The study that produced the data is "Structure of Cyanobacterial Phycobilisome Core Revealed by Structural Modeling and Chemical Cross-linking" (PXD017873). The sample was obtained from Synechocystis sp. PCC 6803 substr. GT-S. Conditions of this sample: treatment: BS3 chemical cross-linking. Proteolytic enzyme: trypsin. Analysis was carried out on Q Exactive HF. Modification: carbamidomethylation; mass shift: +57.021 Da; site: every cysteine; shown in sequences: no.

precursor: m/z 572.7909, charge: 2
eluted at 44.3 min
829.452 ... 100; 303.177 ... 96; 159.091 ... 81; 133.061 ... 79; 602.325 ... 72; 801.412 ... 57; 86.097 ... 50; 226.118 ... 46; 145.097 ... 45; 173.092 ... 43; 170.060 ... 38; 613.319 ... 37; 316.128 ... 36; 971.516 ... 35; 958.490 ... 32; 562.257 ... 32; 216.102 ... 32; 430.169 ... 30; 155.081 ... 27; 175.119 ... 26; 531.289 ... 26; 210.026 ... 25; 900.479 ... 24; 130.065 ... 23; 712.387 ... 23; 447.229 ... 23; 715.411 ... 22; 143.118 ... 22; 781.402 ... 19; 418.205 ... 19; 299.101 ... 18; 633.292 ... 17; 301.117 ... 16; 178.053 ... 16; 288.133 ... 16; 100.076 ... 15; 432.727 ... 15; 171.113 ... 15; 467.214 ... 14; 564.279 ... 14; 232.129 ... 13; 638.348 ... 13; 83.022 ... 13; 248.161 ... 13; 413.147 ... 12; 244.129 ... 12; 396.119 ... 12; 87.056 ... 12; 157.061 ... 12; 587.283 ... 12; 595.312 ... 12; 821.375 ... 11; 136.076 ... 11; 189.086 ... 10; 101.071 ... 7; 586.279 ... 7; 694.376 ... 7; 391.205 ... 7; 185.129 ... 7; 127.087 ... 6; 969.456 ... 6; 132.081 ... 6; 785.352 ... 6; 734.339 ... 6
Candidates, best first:
1. WENLAIDQR (confidence 99%)
PTMs: none | Elemental formula: C50H77N15O16 | Bond coverage: 8 of 8 | Neutral mass: 1143.567 Da | Stretches of unproven order: none
Peaks accounted for: 829.45 y(7); 303.18 y(2); 159.09 imm(W); 602.33 y(5); 86.10 imm(L/I); 316.13 b(2); 958.49 y(8); 430.17 b(3); 175.12 y(1); 531.29 y(4); 715.41 y(6); 418.21 y(3); 288.13 a(2); 564.28 precursor-NH3^2; 413.15 b(3)-NH3; 87.06 imm(N); 101.07 imm(Q)